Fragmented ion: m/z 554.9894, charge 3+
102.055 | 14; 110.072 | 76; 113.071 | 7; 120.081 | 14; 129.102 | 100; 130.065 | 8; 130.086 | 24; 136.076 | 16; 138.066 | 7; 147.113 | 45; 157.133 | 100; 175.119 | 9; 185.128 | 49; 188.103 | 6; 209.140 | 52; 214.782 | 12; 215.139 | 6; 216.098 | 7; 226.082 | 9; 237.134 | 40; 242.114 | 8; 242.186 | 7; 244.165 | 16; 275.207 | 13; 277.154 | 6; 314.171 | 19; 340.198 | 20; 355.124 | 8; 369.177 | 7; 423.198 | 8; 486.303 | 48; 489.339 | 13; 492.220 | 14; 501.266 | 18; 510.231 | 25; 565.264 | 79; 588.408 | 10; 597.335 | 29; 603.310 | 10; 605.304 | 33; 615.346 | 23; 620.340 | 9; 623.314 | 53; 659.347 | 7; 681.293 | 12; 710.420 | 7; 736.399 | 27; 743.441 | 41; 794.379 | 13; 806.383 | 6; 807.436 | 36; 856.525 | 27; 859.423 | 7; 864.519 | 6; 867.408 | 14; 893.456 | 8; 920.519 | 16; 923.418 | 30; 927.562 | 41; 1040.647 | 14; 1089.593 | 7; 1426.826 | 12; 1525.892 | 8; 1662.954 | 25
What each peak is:
mz,ion
147.11,y1
275.21,y2
486.30,y4
615.35,y5
743.44,y6
856.53,y7
927.56,y8
1040.65,y9
1426.83,y13
1525.89,y14
237.13,b2
423.20,b4
510.23,b5
623.31,b6
736.40,b7
807.44,b8
920.52,b9
129.10,y1-H2O
130.09,y1-NH3
597.34,y5-H2O
492.22,b5-H2O
605.30,b6-H2O
209.14,a2
1662.95,prec
157.13,int(LA-CO)
185.13,int(LA)
242.19,int(LK)
340.20,int(PNK)
102.06,imm(E)
110.07,imm(H)
Proposed sequence: HVDASILALKEPNKK [99%]
Modifications: none
Calculated mass: 1661.9465 Da
Intensity explained: 71%
Cleavages seen: 12 of 14
Precursor neutral mass: 1661.946 Da

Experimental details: The sample was sourced from Nicotiana benthamiana. The digest was prepared with trypsin. Fragments with a clear isotope pattern were recalculated as singly charged ions.